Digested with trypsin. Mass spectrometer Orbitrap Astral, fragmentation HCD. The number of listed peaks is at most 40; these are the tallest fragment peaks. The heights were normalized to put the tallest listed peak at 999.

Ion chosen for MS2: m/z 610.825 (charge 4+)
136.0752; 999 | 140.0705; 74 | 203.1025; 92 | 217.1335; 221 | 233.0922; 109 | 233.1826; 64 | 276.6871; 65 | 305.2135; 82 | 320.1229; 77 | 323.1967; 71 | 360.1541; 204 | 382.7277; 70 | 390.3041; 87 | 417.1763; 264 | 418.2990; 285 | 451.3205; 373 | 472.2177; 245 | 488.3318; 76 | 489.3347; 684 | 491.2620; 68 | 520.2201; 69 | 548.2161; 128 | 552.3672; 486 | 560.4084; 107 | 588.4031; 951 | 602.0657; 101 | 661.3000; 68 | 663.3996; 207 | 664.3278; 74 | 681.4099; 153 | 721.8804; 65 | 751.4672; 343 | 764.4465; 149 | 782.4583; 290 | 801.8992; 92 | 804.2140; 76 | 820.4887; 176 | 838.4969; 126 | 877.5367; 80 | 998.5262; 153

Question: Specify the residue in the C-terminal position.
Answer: Lysine [K].

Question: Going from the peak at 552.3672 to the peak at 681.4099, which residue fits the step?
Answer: They sit 129.0427 apart, and that matches glutamate (E) (residue mass 129.0426).

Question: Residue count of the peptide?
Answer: It has 16 residues.

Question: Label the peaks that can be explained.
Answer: imm Y at 136.0752, y2++ at 276.6871, intact tag at 305.2135, internal FDG at 320.1229, internal PFD at 360.1541, y4-H2O++ at 382.7277, a1 at 390.3041, internal PFDG at 417.1763, b1 at 418.2990, y1 at 451.3205, b2 at 489.3347, internal PFDGM at 548.2161, y2 at 552.3672, a3 at 560.4084, b3 at 588.4031, internal PFDGMI at 661.3000, y3-H2O at 663.3996, y3 at 681.4099, y10++ at 721.8804, b4 at 751.4672, y4-H2O at 764.4465, y4 at 782.4583, y11++ at 801.8992, b5-H2O at 820.4887, b5 at 838.4969, y5-H2O at 877.5367, b6 at 998.5262

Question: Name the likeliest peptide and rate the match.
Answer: [TMTpro]-IAVYSC[Carbamidomethyl]PFDGMITETK[TMTpro] (0.99)

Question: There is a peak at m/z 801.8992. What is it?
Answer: The peak at m/z 801.8992 is the ion y11++, which here means the last 11 residues (CPFDGMITETK), charge 2+.

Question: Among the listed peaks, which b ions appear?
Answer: b1, b2, b3, b4, b5 and b6.